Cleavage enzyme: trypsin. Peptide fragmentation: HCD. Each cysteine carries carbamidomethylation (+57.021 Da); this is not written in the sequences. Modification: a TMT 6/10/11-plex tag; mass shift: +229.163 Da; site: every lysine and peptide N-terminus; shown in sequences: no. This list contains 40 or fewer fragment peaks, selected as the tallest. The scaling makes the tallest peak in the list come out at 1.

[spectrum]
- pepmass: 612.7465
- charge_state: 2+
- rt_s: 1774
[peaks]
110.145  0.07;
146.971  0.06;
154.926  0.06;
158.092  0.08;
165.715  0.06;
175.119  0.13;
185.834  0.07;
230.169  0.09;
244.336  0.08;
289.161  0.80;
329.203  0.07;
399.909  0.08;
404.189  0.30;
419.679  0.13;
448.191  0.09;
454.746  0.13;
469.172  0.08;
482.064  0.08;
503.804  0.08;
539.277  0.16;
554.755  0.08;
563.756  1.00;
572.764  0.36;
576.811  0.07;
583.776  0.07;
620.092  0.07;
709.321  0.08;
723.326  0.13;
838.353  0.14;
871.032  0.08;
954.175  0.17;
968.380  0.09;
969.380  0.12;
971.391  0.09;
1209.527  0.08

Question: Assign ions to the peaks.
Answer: 175.119 = y1+ +R, 289.161 = y3+ +GG, 404.189 = y4+ +D, 539.277 = b3+ +GHD, 158.092 = y1-NH3+, 723.326 = b5-H3PO4+, 838.353 = b6-H3PO4+, 419.679 = b6-H3PO4++, 448.191 = b7-H3PO4++, 563.756 = precursor-H3PO4++, 230.169 = tag ion

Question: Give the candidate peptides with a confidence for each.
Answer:
#1 GHDS[Phospho]DDGGR [very strong]